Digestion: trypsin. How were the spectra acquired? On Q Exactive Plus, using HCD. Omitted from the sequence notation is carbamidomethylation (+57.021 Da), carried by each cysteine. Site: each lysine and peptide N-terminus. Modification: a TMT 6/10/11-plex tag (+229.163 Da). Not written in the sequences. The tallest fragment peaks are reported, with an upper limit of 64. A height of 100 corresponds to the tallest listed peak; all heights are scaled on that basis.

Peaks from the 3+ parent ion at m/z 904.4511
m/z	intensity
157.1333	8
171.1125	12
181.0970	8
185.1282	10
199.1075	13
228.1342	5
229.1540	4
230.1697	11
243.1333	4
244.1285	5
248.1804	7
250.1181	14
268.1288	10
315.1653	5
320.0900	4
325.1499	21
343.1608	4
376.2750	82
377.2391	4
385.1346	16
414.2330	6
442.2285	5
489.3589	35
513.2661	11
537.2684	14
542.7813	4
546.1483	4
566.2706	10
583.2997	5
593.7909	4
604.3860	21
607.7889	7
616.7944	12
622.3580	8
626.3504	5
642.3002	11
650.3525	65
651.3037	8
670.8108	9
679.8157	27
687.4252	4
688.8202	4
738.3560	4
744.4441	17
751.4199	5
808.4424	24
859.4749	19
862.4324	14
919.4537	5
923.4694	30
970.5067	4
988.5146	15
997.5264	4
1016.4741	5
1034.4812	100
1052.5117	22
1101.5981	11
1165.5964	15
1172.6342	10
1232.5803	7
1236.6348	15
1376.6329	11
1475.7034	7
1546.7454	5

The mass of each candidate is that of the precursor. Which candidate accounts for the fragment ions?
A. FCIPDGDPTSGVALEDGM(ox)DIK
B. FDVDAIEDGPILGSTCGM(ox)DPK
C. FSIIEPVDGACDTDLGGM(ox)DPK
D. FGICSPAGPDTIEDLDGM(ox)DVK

A, which is FCIPDGDPTSGVALEDGM(ox)DIK.

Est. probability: 99%
Fragment ions:
1034.4812	b7
376.2750	y1
650.3525	b3
489.3589	y2
923.4694	y6
808.4424	y5
1052.5117	y7
604.3860	y3
859.4749	y6-CH4SO
744.4441	y5-CH4SO
385.1346	internal PDGD
1236.6348	y9
988.5146	y7-CH4SO
1165.5964	y8
862.4324	b5
537.2684	b2
199.1075	internal PT
171.1125	internal VA
513.2661	internal PTSGVA
230.1697	intact tag
1376.6329	b11
1101.5981	y8-CH4SO
1172.6342	y9-CH4SO
185.1282	internal AL
181.0970	internal PT-H2O
622.3580	a3
157.1333	internal AL-CO
1232.5803	b9
1475.7034	b12
751.4199	y4
919.4537	b6
442.2285	internal PTSGV
1016.4741	b7-H2O
244.1285	internal SGV
228.1342	internal GVA
315.1653	internal SGVA
1546.7454	b13
583.2997	y8(2+)
243.1333	internal LE
343.1608	internal PTSG
320.0900	internal DGM(ox)
687.4252	y4-CH4SO
377.2391	b1